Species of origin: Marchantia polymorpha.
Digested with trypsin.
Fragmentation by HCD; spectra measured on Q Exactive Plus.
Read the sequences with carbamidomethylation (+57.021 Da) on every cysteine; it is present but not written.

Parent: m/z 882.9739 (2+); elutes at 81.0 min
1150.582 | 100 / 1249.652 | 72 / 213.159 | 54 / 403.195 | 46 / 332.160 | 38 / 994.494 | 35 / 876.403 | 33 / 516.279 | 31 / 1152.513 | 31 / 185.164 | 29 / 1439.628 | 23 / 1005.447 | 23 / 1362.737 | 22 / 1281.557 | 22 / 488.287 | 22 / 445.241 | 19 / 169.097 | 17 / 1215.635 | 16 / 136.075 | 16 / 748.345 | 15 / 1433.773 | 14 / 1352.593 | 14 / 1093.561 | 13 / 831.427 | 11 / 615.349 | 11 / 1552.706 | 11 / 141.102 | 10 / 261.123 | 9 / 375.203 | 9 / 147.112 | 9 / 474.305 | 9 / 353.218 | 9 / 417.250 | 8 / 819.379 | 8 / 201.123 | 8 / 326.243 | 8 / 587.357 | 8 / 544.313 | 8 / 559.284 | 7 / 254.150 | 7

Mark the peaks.
- 474.31: y4
- 831.43: y7 +NQD
- 994.49: y8 +Y
- 1093.56: y9 +V
- 1150.58: y10 +G
- 1249.65: y11 +V
- 1362.74: y12 +I
- 1433.77: y13 +A
- 169.10: b2 +AP
- 332.16: b3 +Y
- 403.20: b4 +A
- 516.28: b5 +I
- 615.35: b6 +V
- 141.10: a2
- 375.20: a4
- 488.29: a5
- 587.36: a6
- 261.12: internal PY
- 445.24: internal PYAI
- 544.31: internal PYAIV
- 136.08: Imm-Y

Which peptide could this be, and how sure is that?
APYAIVGVYNQDLVSR - high
Likely also present: LVISAEFEGASEENAAK [z=2] - y1 147.11, b2 213.16, b3 326.24, y7 748.35, y8 819.38, y9 876.40, y10 1005.45, y11 1152.51, y12 1281.56, y13 1352.59, y14 1439.63, y15 1552.71